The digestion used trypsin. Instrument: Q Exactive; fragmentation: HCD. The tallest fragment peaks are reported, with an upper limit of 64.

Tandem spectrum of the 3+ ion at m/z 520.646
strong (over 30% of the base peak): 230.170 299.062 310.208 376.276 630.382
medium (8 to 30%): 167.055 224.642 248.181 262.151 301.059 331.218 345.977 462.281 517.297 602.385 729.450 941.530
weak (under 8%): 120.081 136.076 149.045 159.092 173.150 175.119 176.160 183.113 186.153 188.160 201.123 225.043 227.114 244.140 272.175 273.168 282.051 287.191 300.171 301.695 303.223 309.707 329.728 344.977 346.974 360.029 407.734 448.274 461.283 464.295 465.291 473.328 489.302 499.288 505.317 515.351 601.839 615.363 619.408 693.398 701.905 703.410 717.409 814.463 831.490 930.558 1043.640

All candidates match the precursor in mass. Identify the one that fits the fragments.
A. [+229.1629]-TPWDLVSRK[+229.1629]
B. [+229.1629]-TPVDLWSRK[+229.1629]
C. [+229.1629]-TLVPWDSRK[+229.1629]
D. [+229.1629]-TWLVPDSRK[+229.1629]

Chosen: D ([+229.1629]-TWLVPDSRK[+229.1629]).

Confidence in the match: 99%
Identified fragments: 376.276 is y1; 619.408 is y3; 310.208 is y3 2+; 831.490 is y5; 930.558 is y6; 1043.640 is y7; 615.363 is y8 2+; 331.218 is b1; 517.297 is b2; 630.382 is b3; 729.450 is b4; 941.530 is b6; 515.351 is y2-NH3; 301.695 is y3-NH3 2+; 717.409 is y4-NH3; 814.463 is y5-NH3; 407.734 is y5-NH3 2+; 499.288 is b2-H2O; 303.223 is a1; 489.302 is a2; 602.385 is a3; 244.140 is internal-SR; 272.175 is internal-WL-CO; 300.171 is internal-WL; 159.092 is imm(W); 230.170 is whole tag